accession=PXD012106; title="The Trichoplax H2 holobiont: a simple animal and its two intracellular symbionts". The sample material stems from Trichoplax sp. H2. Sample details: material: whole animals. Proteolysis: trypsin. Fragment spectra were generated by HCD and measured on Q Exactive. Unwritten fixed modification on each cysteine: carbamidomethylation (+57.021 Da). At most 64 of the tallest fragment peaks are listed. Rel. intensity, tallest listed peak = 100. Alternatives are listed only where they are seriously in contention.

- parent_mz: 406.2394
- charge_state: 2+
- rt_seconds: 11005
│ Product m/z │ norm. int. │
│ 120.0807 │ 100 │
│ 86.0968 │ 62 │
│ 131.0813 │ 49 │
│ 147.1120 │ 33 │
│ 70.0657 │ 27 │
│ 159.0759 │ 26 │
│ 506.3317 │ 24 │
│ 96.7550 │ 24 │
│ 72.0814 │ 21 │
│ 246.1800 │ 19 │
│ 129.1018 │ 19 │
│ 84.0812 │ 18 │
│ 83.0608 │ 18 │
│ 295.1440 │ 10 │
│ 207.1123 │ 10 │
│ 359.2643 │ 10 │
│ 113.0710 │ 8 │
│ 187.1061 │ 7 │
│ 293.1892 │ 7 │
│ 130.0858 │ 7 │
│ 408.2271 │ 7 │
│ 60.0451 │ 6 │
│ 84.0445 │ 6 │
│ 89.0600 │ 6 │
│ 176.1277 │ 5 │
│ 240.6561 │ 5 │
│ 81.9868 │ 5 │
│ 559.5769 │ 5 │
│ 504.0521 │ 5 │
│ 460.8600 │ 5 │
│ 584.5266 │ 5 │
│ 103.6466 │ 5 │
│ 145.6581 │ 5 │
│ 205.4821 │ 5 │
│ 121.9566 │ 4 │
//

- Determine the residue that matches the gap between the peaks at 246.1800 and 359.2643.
  Taking the difference yields 113.0843, in agreement with leucine or isoleucine (L/I), residue mass 113.0841.

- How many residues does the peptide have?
  7 residues long.

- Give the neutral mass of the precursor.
  A neutral mass of 810.464 Da follows from (m/z − 1.00728) × 2.

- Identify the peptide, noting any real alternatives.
  ASFFLVK (99%)

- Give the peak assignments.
  147.1120 y1; 246.1800 y2; 359.2643 y3; 506.3317 y4; 159.0759 b2; 129.1018 y1-H2O; 130.0858 y1-NH3; 131.0813 a2; 295.1440 internal-FF; 408.2271 internal-FFL; 60.0451 imm. S; 72.0814 imm. V; 84.0812 imm. K-NH3; 86.0968 imm. L/I; 120.0807 imm. F

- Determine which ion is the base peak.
  m/z 120.0807 = imm. F; the immonium ion of phenylalanine.

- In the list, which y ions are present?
  y1, y2, y3 and y4.

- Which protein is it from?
  Dehydrogenase/reductase SDR family member 4 (TRIADDRAFT_37528, B3RV42, Trichoplax adhaerens), residues 121 to 127.

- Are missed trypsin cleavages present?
  None.